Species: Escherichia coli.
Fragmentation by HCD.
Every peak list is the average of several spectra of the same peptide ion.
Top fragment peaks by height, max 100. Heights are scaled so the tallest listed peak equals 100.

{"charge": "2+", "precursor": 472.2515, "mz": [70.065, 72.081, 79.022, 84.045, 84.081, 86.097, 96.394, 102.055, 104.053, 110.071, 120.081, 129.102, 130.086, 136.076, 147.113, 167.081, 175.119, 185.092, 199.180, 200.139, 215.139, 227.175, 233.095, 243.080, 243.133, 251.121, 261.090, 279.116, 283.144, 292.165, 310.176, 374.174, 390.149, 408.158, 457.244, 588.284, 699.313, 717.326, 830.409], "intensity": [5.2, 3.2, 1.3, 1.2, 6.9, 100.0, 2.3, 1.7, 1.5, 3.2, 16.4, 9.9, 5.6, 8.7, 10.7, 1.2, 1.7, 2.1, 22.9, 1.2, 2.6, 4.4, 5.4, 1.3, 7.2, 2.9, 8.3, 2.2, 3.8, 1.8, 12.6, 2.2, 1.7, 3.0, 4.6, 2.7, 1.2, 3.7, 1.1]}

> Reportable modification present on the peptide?
Modifications to report: none.

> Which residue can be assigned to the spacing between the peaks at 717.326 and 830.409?
They sit 113.083 apart, and that matches leucine or isoleucine (L/I) (residue mass 113.084).

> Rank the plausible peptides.
LLEMFYK (firm, 99%)

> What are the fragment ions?
84.045 imm E-H2O | 84.081 imm K-NH3 | 86.097 imm L/I | 102.055 imm E | 104.053 imm M | 120.081 imm F | 129.102 y1-H2O+ | 130.086 y1-NH3+ | 136.076 imm Y | 147.113 y1+ | 199.180 a2+ | 215.139 int(LE-CO) | 227.175 b2+ | 233.095 int(EM-CO) | 243.080 int(EM-H2O) | 243.133 int(LE) | 251.121 int(MF-CO) | 261.090 int(EM) | 279.116 int(MF) | 292.165 y2-H2O+ | 310.176 y2+ | 374.174 int(LEM) | 390.149 int(EMF-H2O) | 408.158 int(EMF) | 457.244 y3+ | 588.284 y4+ | 699.313 y5-H2O+ | 717.326 y5+ | 830.409 y6+

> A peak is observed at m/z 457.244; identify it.
Identity of m/z 457.244: y3+ - the last 3 residues (FYK), charge 1+.

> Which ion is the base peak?
m/z 86.097: imm L/I, the immonium ion of leucine or isoleucine.

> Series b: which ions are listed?
b2.